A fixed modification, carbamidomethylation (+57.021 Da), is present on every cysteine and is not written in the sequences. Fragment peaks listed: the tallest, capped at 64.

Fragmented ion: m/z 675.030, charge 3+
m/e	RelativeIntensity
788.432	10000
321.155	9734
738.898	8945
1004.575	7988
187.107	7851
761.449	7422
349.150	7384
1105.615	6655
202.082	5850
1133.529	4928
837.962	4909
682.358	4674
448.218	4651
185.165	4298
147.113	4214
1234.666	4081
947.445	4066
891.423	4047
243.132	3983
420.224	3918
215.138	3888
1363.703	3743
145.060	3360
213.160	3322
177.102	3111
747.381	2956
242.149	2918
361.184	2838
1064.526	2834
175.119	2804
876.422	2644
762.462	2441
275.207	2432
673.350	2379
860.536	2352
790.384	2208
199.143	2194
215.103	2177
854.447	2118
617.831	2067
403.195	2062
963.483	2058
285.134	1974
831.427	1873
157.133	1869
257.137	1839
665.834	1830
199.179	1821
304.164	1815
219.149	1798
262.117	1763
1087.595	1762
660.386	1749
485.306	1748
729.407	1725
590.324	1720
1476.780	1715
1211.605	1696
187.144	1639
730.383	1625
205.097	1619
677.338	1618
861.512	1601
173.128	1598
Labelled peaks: 147.113 y1 +K; 275.207 y2 +K; 761.449 y7; 1004.575 y10 +GSV; 1105.615 y11 +T; 1234.666 y12 +E; 617.831 y12++; 1363.703 y13 +E; 682.358 y13++; 1476.780 y14 +L; 738.898 y14++; 788.432 y15++ +V; 837.962 y16++ +V; 145.060 b2 +SG; 202.082 b3 +G; 349.150 b4 +F; 448.218 b5 +V; 1087.595 y11-H2O; 673.350 y13-H2O++; 730.383 y14-NH3++; 321.155 a4; 420.224 a5; 177.102 internal-GF-CO; 185.165 internal-VL-CO; 187.107 internal-SV; 199.143 internal-VV; 205.097 internal-GF; 213.160 internal-VL; 215.138 internal-LE-CO; 243.132 internal-LE; 262.117 internal-GGF; 304.164 internal-GFV; 361.184 internal-GGFV
Best candidate: SGGFVVLEETGSVTSNAIKK [99%]
Mods: none; Elemental formula: C88H147N23O31; Calculated monoisotopic mass: 2022.0633 Da; Bond coverage: 12 of 19; Source protein: Fatty acid synthase (100121447, A0A7M7GC03); Taxon: Nasonia vitripennis; Measured neutral mass: 2022.068 Da

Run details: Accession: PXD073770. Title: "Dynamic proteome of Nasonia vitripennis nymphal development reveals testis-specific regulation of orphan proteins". The material is from Nasonia vitripennis. enzyme=trypsin. For these measurements the instrument was Q Exactive HF.